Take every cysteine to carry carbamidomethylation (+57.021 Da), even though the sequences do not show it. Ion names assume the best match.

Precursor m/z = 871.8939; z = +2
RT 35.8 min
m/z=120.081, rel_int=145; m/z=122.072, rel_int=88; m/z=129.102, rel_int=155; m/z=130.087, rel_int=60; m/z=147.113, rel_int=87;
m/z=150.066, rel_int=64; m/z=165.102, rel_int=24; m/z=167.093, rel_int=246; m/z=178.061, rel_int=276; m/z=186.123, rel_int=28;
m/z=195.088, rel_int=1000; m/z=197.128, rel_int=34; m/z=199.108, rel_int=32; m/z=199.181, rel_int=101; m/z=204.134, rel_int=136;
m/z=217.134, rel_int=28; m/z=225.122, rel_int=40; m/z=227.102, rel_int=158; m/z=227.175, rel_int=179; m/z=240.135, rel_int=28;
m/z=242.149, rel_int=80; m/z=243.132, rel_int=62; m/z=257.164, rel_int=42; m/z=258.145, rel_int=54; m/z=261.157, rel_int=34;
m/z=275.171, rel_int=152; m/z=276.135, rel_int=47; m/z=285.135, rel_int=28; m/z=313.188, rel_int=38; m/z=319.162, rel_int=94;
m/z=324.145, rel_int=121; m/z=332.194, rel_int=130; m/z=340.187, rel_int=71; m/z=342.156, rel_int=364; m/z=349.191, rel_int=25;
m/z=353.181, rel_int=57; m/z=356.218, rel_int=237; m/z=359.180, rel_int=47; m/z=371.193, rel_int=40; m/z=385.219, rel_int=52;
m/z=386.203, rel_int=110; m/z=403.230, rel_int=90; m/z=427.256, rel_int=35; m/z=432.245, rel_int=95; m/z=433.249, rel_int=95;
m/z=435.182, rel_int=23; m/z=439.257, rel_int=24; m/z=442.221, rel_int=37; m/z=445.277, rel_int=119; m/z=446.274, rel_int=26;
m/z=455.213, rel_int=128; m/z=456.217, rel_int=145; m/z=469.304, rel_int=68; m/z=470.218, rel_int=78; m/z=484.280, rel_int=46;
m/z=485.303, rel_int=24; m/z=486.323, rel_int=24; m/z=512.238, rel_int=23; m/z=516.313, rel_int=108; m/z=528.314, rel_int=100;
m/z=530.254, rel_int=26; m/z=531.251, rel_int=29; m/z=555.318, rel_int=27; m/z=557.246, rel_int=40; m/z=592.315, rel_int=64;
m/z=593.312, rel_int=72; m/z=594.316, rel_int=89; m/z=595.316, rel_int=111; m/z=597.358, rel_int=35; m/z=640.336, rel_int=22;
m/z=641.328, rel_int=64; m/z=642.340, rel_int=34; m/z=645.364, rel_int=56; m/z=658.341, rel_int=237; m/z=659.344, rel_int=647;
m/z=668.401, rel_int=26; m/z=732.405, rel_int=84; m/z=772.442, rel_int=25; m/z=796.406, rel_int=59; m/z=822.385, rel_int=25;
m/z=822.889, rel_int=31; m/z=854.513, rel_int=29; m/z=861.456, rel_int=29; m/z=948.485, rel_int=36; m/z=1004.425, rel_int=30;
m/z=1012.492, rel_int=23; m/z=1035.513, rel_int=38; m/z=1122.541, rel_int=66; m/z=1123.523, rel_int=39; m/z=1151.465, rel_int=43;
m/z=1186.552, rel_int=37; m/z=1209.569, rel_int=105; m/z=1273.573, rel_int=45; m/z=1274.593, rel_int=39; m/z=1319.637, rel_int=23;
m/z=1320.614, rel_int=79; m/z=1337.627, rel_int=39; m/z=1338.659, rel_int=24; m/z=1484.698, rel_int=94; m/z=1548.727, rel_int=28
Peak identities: y1 = 147.113, y2 = 275.171, y3 = 332.194, y4 = 445.277, y5 = 592.315, y7 = 796.406, y9 = 1012.492, y11 = 1186.552, y12 = 1273.573, y14 = 1548.727, b2 = 195.088, b3 = 342.156, b4 = 470.218, b5 = 557.246, b10 = 1004.425, b11 = 1151.465, y1-18 = 129.102, y1-17 = 130.087, y2-17 = 258.145, y5-64 = 528.314, y7-64 = 732.405, y9-64 = 948.485, y10-64 = 1035.513, y11-64 = 1122.541, y12-64 = 1209.569, y13-64 = 1337.627, y14-64 = 1484.698, b3-18 = 324.145, a2 = 167.093, a4 = 442.221, Imm-F = 120.081
Peptide call: GHFQSSSSEGFM[+15.9949]LGQK
Probability correct: 99%
Modified residues: oxidation on M12 | Molecular formula: C74H111N21O26S | Calculated monoisotopic mass: 1741.7730 Da | Precursor error: +0.2 ppm | Explained intensity: 42% | Observed mass: 1741.773 Da | Residues the ladder does not order: G1-H2, S8-E9

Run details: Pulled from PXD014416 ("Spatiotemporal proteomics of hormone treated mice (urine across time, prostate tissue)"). organism=Mus musculus. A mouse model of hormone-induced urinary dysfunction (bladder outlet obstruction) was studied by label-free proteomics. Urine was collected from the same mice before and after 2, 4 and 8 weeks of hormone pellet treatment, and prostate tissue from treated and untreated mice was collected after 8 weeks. Conditions of this sample: material: prostate; treatment: untreated; time: 8 weeks. The proteins underwent trypsin digestion. These are HCD spectra acquired on Q Exactive.